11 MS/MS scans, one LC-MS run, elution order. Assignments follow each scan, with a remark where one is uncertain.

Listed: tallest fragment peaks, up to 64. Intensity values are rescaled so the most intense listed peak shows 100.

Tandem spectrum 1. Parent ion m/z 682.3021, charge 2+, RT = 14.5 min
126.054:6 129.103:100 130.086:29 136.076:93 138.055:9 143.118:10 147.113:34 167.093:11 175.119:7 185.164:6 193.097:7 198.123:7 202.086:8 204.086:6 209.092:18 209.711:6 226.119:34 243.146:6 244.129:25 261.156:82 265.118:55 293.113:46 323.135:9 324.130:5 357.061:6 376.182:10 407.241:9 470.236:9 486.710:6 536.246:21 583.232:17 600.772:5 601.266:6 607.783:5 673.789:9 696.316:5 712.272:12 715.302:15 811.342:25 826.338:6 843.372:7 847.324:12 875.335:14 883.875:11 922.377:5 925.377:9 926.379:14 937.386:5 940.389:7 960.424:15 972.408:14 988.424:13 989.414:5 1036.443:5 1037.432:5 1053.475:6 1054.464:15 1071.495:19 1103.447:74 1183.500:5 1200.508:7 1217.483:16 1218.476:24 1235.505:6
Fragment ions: [(129.10, "y1-H2O"), (130.09, "y1-NH3"), (136.08, "imm Y"), (147.11, "y1"), (243.15, "y2-H2O"), (244.13, "y2-NH3"), (261.16, "y2"), (265.12, "a2"), (293.11, "b2"), (324.13, "EH(cam) internal"), (376.18, "y3"), (486.71, "y7²⁺"), (536.25, "y8²⁺"), (583.23, "VEH(cam)C(cam) internal"), (600.77, "y9²⁺"), (673.79, "p-NH3²⁺"), (715.30, "b5"), (826.34, "y6-NH3"), (843.37, "y6"), (875.34, "b6"), (960.42, "a7"), (972.41, "y7"), (988.42, "b7"), (1053.48, "y8-H2O"), (1054.46, "y8-NH3"), (1071.50, "y8"), (1103.45, "b8"), (1183.50, "y9-NH3"), (1200.51, "y9"), (1217.48, "b9")]
Best hit: YEVEH(cam)C(cam)LDNK [75%]; alternatively something else [25%]

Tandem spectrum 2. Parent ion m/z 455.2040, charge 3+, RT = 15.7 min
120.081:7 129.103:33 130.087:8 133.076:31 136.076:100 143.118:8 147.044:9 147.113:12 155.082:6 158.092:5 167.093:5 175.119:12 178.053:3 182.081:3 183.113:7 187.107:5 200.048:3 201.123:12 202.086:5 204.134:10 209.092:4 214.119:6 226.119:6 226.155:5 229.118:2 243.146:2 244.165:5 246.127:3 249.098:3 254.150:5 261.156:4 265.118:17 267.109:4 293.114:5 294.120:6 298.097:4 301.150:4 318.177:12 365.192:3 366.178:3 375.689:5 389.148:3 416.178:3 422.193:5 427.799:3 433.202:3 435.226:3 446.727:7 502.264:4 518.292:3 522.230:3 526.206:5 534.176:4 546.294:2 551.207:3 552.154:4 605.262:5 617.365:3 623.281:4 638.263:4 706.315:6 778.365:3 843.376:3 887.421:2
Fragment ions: [(129.10, "y1-H2O"), (130.09, "y1-NH3"), (136.08, "imm Y"), (147.11, "y1"), (243.15, "y2-H2O"), (261.16, "y2"), (265.12, "a2"), (293.11, "b2"), (366.18, "VEH internal"), (416.18, "y3-NH3"), (422.19, "y6²⁺"), (433.20, "y3"), (526.21, "VEHC(cam) internal"), (546.29, "y4"), (706.32, "y5"), (843.38, "y6")]
Best hit: YEVEHC(cam)LD(cam)NK [50%]; alternatively something else [50%]

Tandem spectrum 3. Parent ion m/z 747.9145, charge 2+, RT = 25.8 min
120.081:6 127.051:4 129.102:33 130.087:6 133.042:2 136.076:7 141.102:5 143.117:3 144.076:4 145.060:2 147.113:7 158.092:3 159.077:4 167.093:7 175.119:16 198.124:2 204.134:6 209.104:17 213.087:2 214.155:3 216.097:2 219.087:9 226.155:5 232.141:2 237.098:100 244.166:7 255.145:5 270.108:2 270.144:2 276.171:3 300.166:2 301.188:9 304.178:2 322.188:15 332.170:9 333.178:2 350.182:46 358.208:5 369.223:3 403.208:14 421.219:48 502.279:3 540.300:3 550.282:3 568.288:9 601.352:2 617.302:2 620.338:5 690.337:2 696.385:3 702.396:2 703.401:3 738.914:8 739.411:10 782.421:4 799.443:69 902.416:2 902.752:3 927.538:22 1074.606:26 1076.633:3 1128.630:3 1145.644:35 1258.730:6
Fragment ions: [(120.08, "imm F"), (158.09, "y1-NH3"), (175.12, "y1"), (209.10, "a2"), (219.09, "b2-H2O"), (226.16, "KP internal"), (237.10, "b2"), (276.17, "FK internal"), (322.19, "a3"), (332.17, "b3-H2O"), (350.18, "b3"), (403.21, "b4-H2O"), (421.22, "b4"), (502.28, "y4"), (550.28, "b5-H2O"), (568.29, "b5"), (696.39, "b6"), (702.40, "y6"), (738.91, "p-H2O²⁺"), (739.41, "p-H2O²⁺+i"), (782.42, "y7-NH3"), (799.44, "y7"), (927.54, "y8"), (1074.61, "y9"), (1145.64, "y10"), (1258.73, "y11")]
Best hit: (fo)-AHIAFKPTVAQQR [85%]; alternatively something else [15%]

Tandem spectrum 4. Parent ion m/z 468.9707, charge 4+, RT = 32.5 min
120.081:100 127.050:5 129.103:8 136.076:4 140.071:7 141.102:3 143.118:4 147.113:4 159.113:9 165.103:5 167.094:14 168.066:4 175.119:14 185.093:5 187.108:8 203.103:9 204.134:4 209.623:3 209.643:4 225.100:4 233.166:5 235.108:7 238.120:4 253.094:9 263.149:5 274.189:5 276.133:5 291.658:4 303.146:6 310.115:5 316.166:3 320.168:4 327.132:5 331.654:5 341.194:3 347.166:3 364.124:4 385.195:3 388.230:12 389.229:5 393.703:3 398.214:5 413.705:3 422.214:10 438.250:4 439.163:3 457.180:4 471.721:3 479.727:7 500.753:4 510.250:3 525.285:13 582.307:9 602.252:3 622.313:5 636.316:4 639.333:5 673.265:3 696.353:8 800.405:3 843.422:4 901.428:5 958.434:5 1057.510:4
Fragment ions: [(120.08, "imm F"), (159.11, "SV-CO internal"), (175.12, "y1"), (187.11, "SV internal"), (203.10, "a2"), (225.10, "DH-CO internal"), (235.11, "FS internal"), (253.09, "DH internal"), (274.19, "y2"), (291.66, "y4²⁺"), (388.23, "y3"), (413.71, "y6-NH3²⁺"), (422.21, "y6²⁺"), (479.73, "y7²⁺"), (582.31, "y4"), (622.31, "y10²⁺"), (696.35, "y5"), (843.42, "y6"), (1057.51, "y8")]
Best hit: TEDHFSVVDFNH(cam)NVR [55%]; alternatively TEDHFSVVD(cam)FNHNVR [5%]; alternatively something else [40%]

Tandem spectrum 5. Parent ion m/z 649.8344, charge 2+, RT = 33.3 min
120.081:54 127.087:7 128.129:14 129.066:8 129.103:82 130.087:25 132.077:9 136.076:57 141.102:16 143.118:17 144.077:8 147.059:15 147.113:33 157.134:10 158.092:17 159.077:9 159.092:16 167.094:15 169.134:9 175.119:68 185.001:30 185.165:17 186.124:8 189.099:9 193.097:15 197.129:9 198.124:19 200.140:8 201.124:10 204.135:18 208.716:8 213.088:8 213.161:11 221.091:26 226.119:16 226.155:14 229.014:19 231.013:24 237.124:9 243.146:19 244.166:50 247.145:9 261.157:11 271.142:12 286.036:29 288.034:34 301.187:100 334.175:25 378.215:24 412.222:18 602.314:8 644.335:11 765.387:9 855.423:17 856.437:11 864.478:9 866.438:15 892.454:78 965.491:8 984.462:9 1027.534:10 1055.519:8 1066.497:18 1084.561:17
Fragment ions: [(129.10, "y1-H2O"), (130.09, "y1-NH3"), (136.08, "imm Y"), (147.11, "y1"), (193.10, "a2"), (221.09, "b2"), (226.16, "y2-H2O"), (244.17, "y2"), (334.18, "b3"), (412.22, "y3-H2O"), (602.31, "y5"), (765.39, "y6"), (866.44, "y7"), (965.49, "y8"), (1055.52, "b9")]
Best hit: YGLVTYATE(cam)PK [75%]; alternatively something else [25%]

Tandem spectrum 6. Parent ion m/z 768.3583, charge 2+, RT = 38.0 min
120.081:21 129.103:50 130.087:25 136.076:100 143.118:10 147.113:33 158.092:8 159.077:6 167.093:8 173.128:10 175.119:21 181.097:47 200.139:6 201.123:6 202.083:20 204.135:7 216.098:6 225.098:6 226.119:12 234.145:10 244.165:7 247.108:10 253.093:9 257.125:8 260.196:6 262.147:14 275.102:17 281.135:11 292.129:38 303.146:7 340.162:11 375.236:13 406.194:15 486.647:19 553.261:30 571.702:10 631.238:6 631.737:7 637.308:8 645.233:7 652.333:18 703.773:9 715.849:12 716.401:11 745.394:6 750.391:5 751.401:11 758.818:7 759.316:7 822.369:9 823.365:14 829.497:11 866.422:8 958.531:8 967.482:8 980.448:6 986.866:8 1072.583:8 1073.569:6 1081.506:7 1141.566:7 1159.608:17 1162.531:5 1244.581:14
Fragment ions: [(120.08, "imm F"), (129.10, "y1-H2O"), (130.09, "y1-NH3"), (136.08, "imm Y"), (147.11, "y1"), (234.15, "y2"), (275.10, "b2-NH3"), (292.13, "b2"), (406.19, "y3"), (553.26, "y4"), (652.33, "y5"), (751.40, "y6"), (866.42, "y7"), (967.48, "y8"), (1081.51, "y9"), (1244.58, "y10")]
Best hit: YQYNTDVVFD(cam)SK [90%]

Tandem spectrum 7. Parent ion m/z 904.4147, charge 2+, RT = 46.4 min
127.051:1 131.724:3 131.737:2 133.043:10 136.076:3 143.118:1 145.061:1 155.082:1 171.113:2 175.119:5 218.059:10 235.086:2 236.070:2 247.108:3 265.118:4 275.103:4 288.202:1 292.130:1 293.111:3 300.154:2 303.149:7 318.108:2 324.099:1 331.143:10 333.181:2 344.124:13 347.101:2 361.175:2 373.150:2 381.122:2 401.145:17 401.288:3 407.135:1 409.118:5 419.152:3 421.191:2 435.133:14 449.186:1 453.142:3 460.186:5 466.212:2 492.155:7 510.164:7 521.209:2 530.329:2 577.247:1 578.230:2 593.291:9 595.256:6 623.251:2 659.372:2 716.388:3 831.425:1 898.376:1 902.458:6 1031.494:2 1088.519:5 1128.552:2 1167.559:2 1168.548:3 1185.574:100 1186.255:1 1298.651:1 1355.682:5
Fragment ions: [(133.04, "imm C(cam)"), (136.08, "imm Y"), (143.12, "GI-CO internal"), (155.08, "PG internal"), (171.11, "GI internal"), (175.12, "y1"), (218.06, "C(cam)G internal"), (265.12, "a2"), (275.10, "b2-H2O"), (288.20, "y2"), (293.11, "b2"), (324.10, "YC(cam) internal"), (331.14, "C(cam)GI internal"), (381.12, "YC(cam)G internal"), (401.29, "y3"), (435.13, "b3-H2O"), (453.14, "b3"), (492.16, "b4-H2O"), (510.16, "b4"), (530.33, "y4"), (593.29, "y10²⁺"), (595.26, "a5"), (623.25, "b5"), (659.37, "y5"), (831.43, "y6"), (902.46, "y7"), (1031.49, "y8"), (1088.52, "y9"), (1167.56, "y10-H2O"), (1168.55, "y10-NH3"), (1185.57, "y10"), (1298.65, "y11"), (1355.68, "y12")]
Best hit: EYC(cam)GIPGEAD(cam)EELLR [50%]; alternatively EYC(cam)GIPGEADE(cam)ELLR [20%]; alternatively something else [30%]

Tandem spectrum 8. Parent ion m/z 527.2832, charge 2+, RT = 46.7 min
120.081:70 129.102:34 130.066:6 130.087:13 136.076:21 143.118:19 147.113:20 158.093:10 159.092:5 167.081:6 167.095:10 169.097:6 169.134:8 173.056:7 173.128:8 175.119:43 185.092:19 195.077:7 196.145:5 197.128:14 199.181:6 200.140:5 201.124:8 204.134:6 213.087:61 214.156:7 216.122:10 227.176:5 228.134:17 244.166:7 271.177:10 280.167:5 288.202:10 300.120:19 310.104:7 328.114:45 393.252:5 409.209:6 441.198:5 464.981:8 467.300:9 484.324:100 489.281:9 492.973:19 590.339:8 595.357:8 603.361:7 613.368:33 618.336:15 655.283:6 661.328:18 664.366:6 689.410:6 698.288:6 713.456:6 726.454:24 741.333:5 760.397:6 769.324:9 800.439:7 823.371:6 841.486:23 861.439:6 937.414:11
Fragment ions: [(158.09, "y1-NH3"), (169.13, "PV-CO internal"), (175.12, "y1"), (185.09, "a2"), (195.08, "b2-H2O"), (197.13, "PV internal"), (213.09, "b2"), (271.18, "y2-NH3"), (288.20, "y2"), (300.12, "a3"), (310.10, "b3-H2O"), (328.11, "b3"), (441.20, "b4"), (467.30, "y4-NH3"), (484.32, "y4"), (595.36, "y5-H2O"), (613.37, "y5"), (726.45, "y6"), (841.49, "y7"), (861.44, "b8-H2O")]
Best hit: (fo)-SPDLEPVLR [90%]

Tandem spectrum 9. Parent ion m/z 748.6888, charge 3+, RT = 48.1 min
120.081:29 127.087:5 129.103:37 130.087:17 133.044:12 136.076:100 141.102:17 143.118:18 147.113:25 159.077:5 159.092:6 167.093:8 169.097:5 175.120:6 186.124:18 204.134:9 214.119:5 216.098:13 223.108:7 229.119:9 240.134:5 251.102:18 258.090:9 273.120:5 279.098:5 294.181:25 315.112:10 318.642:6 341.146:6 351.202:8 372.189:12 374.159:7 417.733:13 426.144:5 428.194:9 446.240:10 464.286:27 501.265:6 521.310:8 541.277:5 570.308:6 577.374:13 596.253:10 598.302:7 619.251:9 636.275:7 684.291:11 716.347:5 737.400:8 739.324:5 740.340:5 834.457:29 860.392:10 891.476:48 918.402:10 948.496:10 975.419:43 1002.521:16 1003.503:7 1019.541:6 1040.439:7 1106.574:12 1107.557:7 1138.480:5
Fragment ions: [(120.08, "b2-H2O²⁺"), (129.10, "y1-H2O"), (130.09, "y1-NH3"), (133.04, "imm C(cam)"), (136.08, "imm Y"), (147.11, "y1"), (186.12, "b1"), (204.13, "y3²⁺"), (216.10, "SQ internal"), (223.11, "YS-CO internal"), (229.12, "LD internal"), (240.13, "b2-NH3"), (251.10, "YS internal"), (258.09, "PC(cam) internal"), (273.12, "SQG internal"), (279.10, "DY internal"), (294.18, "y2"), (315.11, "GPC(cam) internal"), (372.19, "b3"), (374.16, "b6²⁺"), (417.73, "y7²⁺"), (428.19, "GPC(cam)L internal"), (446.24, "y8²⁺"), (464.29, "y4"), (541.28, "PC(cam)LGL internal"), (577.37, "y5"), (619.25, "b5"), (737.40, "y6"), (834.46, "y7"), (860.39, "b7"), (891.48, "y8"), (975.42, "b8"), (1002.52, "y9-NH3"), (1019.54, "y9"), (1106.57, "y10"), (1138.48, "b9")]
Best hit: (cam)-KADSC(cam)QLDYSQGPC(cam)LGLFK [65%]; alternatively K(cam)ADSC(cam)QLDYSQGPC(cam)LGLFK [5%]; alternatively something else [30%]

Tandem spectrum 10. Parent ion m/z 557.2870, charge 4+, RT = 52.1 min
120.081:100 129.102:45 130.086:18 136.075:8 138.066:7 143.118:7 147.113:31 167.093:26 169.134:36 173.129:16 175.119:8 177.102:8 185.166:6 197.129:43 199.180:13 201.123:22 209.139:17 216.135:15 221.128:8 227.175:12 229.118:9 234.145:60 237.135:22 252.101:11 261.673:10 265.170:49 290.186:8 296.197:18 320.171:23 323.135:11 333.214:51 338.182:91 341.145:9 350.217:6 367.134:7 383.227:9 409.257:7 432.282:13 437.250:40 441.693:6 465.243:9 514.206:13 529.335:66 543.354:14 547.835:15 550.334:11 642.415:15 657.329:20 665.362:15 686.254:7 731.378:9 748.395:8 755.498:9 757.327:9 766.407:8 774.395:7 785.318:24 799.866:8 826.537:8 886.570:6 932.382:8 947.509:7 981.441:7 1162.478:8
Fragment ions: [(120.08, "imm F"), (129.10, "y1-H2O"), (130.09, "y1-NH3"), (147.11, "y1"), (169.13, "VP-CO internal"), (173.13, "a2"), (197.13, "VP internal"), (201.12, "b2"), (209.14, "HV-CO internal"), (216.14, "y2-H2O"), (229.12, "LD internal"), (234.15, "y2"), (237.14, "HV internal"), (265.17, "y5²⁺"), (296.20, "VPV internal"), (320.17, "b3-H2O"), (333.21, "y3"), (338.18, "b3"), (350.22, "LHV internal"), (367.13, "DGH(cam) internal"), (383.23, "PVVS internal"), (409.26, "a4"), (432.28, "y4"), (437.25, "b4"), (465.24, "HVLD internal"), (514.21, "FDGH(cam) internal"), (529.34, "y5"), (550.33, "b5"), (657.33, "y12²⁺"), (665.36, "b6"), (748.40, "b7-H2O"), (766.41, "b7"), (799.87, "b14²⁺")]
Best hit: SLHVLDTFDGH(cam)FDGVPVVSK [40%]; alternatively SLHVLDTFD(cam)GHFDGVPVVSK [25%]; alternatively SLHVLDTFDGHFD(cam)GVPVVSK [10%]; alternatively something else [25%]

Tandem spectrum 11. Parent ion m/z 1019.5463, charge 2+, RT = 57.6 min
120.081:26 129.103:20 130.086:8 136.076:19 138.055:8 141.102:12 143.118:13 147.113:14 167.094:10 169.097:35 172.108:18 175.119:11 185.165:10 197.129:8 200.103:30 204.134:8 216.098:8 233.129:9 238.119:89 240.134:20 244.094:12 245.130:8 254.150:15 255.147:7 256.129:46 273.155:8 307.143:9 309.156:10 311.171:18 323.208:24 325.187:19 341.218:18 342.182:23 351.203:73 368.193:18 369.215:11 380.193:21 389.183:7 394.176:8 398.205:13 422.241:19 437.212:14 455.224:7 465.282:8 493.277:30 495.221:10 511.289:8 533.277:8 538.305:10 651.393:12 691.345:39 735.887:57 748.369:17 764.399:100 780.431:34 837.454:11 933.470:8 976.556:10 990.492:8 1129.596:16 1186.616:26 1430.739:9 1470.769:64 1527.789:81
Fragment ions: -
Best hit: none found

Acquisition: The enzyme used for digestion was trypsin. Spectra from Q Exactive HF, fragmentation method HCD.